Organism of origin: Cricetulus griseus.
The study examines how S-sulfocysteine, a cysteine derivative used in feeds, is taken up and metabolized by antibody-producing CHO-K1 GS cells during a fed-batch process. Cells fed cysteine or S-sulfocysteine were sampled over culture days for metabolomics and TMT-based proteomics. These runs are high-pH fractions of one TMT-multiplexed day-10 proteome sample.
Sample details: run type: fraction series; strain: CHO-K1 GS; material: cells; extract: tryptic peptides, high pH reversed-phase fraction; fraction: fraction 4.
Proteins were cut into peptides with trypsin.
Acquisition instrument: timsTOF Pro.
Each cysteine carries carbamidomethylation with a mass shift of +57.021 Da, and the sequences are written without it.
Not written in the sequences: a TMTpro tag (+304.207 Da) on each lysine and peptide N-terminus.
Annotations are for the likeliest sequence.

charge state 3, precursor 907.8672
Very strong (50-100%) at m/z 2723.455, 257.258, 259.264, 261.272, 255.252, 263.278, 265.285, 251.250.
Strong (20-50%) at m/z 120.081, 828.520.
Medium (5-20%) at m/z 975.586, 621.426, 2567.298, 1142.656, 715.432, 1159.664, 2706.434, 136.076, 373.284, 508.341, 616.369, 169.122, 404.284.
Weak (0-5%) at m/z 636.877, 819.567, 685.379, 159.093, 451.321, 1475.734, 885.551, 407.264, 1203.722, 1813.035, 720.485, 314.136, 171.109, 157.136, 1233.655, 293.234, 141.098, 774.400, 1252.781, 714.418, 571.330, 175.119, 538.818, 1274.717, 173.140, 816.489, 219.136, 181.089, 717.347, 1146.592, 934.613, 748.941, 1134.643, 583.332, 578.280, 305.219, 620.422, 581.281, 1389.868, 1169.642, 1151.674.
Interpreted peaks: 120.081: imm(F); 404.284: b1; 451.321: y1; 508.341: y2; 616.369: b3; 621.426: y3; 715.432: b4; 819.567: y5; 828.520: b5; 975.586: b6; 1159.664: y19(2+); 1203.722: y9
Top candidate: VPDVLFTTIDLPTDAVVIGK (fairly high, 90%)
Modified residues: only the fixed ones; Molecular formula: C114[13C]14H211N23[15N]4O36; Theoretical neutral mass: 2720.5861 Da; Precursor error: -2.3 ppm; Cleavages seen: 10 of 19; Precursor neutral mass: 2720.580 Da; Residues whose order the peaks leave open: P2-D3, T7-L11, P12-A15